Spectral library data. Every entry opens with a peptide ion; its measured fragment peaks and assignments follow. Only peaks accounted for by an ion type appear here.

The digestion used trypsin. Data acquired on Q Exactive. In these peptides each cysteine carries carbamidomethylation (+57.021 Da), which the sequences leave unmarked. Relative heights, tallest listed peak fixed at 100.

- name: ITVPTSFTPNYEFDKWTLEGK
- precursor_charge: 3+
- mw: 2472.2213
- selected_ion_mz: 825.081
• 102.06 → 12 (Imm-E),
• 120.08 → 34 (Imm-F),
• 129.10 → 46 (y1-H2O),
• 130.09 → 8 (y1-NH3),
• 136.08 → 22 (Imm-Y),
• 147.11 → 17 (y1),
• 159.09 → 16 (Imm-W),
• 171.11 → 36 (int(PT-CO)),
• 181.10 → 13 (int(PT-H2O)),
• 186.12 → 6 (y2-H2O),
• 187.07 → 5 (int(EG)),
• 187.14 → 41 (a2),
• 197.13 → 100 (b2-H2O),
• 199.11 → 24 (int(PT)),
• 204.13 → 41 (y2),
• 207.11 → 11 (int(SF-CO)),
• 212.10 → 28 (int(PN)),
• 215.14 → 36 (b2),
• 235.11 → 12 (int(SF)),
• 296.20 → 18 (b3-H2O),
• 315.17 → 17 (y3-H2O),
• 318.14 → 14 (int(TSF-H2O)),
• 333.18 → 10 (y3),
• 336.16 → 5 (int(TSF)),
• 433.21 → 6 (int(PTSF)),
• 446.26 → 5 (y4),
• 504.21 → 8 (int(PNYE)),
• 547.31 → 17 (y5),
• 733.39 → 7 (y6),
• 765.36 → 6 (y12²⁺),
• 766.31 → 7 (int(PNYEFD)),
• 861.48 → 6 (y7),
• 864.41 → 6 (y14²⁺),
• 958.50 → 5 (y8-H2O),
• 1123.56 → 6 (y9),
• 1415.66 → 6 (y11),
• 1626.77 → 72 (y13)
Certainty: very strong

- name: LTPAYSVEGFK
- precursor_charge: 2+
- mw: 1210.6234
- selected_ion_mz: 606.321
• 120.08 → 27 (Imm-F),
• 129.10 → 35 (y1-H2O),
• 130.09 → 22 (y1-NH3),
• 136.08 → 73 (Imm-Y),
• 141.10 → 84 (int(PA-CO)),
• 147.11 → 34 (y1),
• 169.10 → 80 (int(PA)),
• 187.11 → 6 (int(SV)),
• 187.14 → 45 (a2),
• 197.13 → 4 (b2-H2O),
• 201.12 → 3 (int(VE-CO)),
• 215.14 → 14 (b2),
• 229.12 → 4 (int(VE)),
• 294.18 → 15 (y2),
• 304.13 → 9 (int(AYS-H2O)),
• 322.14 → 3 (int(AYS)),
• 332.16 → 17 (int(PAY)),
• 351.20 → 42 (y3),
• 373.17 → 4 (int(SVEG)),
• 419.19 → 9 (int(PAYS)),
• 462.24 → 14 (y4-H2O),
• 480.25 → 31 (y4),
• 579.32 → 17 (y5),
• 666.35 → 52 (y6),
• 829.41 → 87 (y7),
• 900.45 → 100 (y8),
• 997.49 → 55 (y9)
Certainty: very strong

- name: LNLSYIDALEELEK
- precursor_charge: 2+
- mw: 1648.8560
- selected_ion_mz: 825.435
• 102.05 → 3 (Imm-E),
• 129.10 → 13 (y1-H2O),
• 130.09 → 7 (y1-NH3),
• 136.08 → 35 (Imm-Y),
• 147.11 → 12 (y1),
• 157.13 → 2 (int(AL-CO)),
• 183.11 → 25 (int(LS-H2O)),
• 185.13 → 2 (int(AL)),
• 200.14 → 19 (a2),
• 201.12 → 3 (int(LS)),
• 211.11 → 25 (b2-NH3),
• 215.14 → 3 (int(LE-CO)),
• 223.11 → 5 (int(SY-CO)),
• 228.13 → 100 (b2),
• 229.12 → 2 (int(ID)),
• 243.13 → 11 (int(LE)),
• 251.10 → 5 (int(SY)),
• 258.14 → 10 (y2-H2O),
• 259.09 → 5 (int(EE)),
• 276.16 → 7 (y2),
• 300.16 → 17 (int(IDA)),
• 341.22 → 7 (b3),
• 354.17 → 6 (int(LEE-H2O)),
• 372.18 → 12 (int(LEE)),
• 389.24 → 11 (y3),
• 392.18 → 4 (int(YID)),
• 410.24 → 6 (b4-H2O),
• 411.23 → 4 (b4-NH3),
• 413.24 → 2 (int(IDAL)),
• 429.20 → 7 (int(DALE)),
• 500.27 → 5 (y4-H2O),
• 518.28 → 15 (y4),
• 647.33 → 9 (y5),
• 760.40 → 3 (y6),
• 831.44 → 13 (y7),
• 946.47 → 23 (y8),
• 1059.55 → 10 (y9),
• 1222.62 → 7 (y10),
• 1309.64 → 11 (y11)
Certainty: very strong

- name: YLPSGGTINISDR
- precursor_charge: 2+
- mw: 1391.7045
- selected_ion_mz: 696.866
• 112.09 → 4 (Imm-R-NH3),
• 127.05 → 6 (int(SG-H2O)),
• 136.08 → 64 (Imm-Y),
• 145.06 → 4 (int(SG)),
• 157.10 → 25 (int(PS-CO)),
• 167.08 → 2 (int(PS-H2O)),
• 175.12 → 44 (y1),
• 185.09 → 13 (int(PS)),
• 228.14 → 2 (int(IN)),
• 249.16 → 33 (a2),
• 277.16 → 3 (b2),
• 299.14 → 3 (int(PSGG)),
• 377.18 → 9 (y3),
• 400.18 → 4 (int(PSGGT)),
• 490.26 → 5 (y4),
• 587.28 → 2 (y5-NH3),
• 604.31 → 15 (y5),
• 717.39 → 13 (y6),
• 771.40 → 2 (b8-H2O),
• 818.43 → 8 (y7),
• 875.46 → 11 (y8),
• 932.48 → 54 (y9),
• 1019.51 → 100 (y10),
• 1116.57 → 76 (y11)
Certainty: strong